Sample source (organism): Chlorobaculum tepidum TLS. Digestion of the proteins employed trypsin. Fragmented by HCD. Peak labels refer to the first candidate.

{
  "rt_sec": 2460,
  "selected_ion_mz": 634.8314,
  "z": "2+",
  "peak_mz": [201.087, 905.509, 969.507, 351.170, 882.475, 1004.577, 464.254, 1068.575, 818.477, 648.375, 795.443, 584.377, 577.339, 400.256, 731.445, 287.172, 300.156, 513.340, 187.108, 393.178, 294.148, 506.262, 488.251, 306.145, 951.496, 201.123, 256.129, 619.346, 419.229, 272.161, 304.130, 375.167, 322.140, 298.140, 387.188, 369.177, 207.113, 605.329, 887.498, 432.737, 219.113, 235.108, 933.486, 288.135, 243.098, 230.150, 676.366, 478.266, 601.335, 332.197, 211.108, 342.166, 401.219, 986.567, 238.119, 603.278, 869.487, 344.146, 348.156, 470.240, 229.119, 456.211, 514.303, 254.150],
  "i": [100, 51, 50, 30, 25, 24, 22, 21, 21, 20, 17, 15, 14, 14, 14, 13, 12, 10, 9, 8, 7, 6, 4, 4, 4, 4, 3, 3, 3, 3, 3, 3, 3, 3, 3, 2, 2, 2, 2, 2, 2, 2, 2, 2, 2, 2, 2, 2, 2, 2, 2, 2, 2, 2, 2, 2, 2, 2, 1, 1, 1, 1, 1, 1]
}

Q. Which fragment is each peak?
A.
mz,ion
294.148,y2 +M[Oxidation]K
351.170,y3 +G
464.254,y4 +L
577.339,y5 +L
648.375,y6 +A
795.443,y7 +F
882.475,y8 +S
969.507,y9 +S
1068.575,y10 +V
201.087,b2 +AE
300.156,b3 +V
387.188,b4 +S
230.150,y2-CH4SO
287.172,y3-CH4SO
400.256,y4-CH4SO
513.340,y5-CH4SO
584.377,y6-CH4SO
731.445,y7-CH4SO
818.477,y8-CH4SO
432.737,y8-H2O(2+)
905.509,y9-CH4SO
951.496,y9-H2O
1004.577,y10-CH4SO
369.177,b4-H2O
456.211,b5-H2O
603.278,b6-H2O
272.161,a3
187.108,internal VS
201.123,internal EV-CO
207.113,internal SF-CO
211.108,internal EV-H2O
219.113,internal FA
229.119,internal EV
235.108,internal SF
288.135,internal SFA-H2O
304.130,internal SSF-H2O
306.145,internal SFA
322.140,internal SSF
332.197,internal FAL
393.178,internal SSFA
419.229,internal SFAL

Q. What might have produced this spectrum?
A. {"AEVSSFALLGM[Oxidation]K": "99%"}

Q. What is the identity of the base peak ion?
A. The peak at m/z 201.087 is assigned to b2, which represents the first 2 residues (AE), charge 1+.

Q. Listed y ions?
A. y2, y3, y4, y5, y6, y7, y8, y9 and y10.